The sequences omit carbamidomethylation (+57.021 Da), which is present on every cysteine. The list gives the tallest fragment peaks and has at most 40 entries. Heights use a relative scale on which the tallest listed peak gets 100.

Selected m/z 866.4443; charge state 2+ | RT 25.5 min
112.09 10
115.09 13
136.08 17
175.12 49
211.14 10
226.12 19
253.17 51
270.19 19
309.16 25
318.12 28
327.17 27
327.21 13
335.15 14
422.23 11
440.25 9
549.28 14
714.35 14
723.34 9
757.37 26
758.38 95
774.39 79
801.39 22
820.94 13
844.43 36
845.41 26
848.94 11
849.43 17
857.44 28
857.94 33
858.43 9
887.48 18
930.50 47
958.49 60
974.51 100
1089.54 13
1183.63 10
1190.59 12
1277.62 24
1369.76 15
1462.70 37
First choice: LRGQSTDSLPQTICR (near certain, 99%)
Mods: only the fixed ones; Chemical formula: C70H122N24O25S; Error: +0.4 ppm; Matched intensity: 85%; Bond coverage: 11 of 14; Neutral mass: 1730.874 Da
Annotation:
175.12  y1
335.15  y2
549.28  y4
774.39  y6
887.48  y7
974.51  y8
1089.54  y9
1190.59  y10
1277.62  y11
1462.70  y13
270.19  b2
327.21  b3
758.38  b7
845.41  b8
958.49  b9
318.12  y2-NH3
757.37  y6-NH3
723.34  y13-NH3++
801.39  y14-NH3++
253.17  b2-NH3
930.50  a9
857.44  prec-H2O++
857.94  prec-NH3++
211.14  int(LP)
226.12  int(PQ)
309.16  int(PQT-H2O)
327.17  int(PQT)
440.25  int(LPQT)
112.09  immonium R-NH3

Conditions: Fragmented using HCD. Origin: chemical peptide synthesis.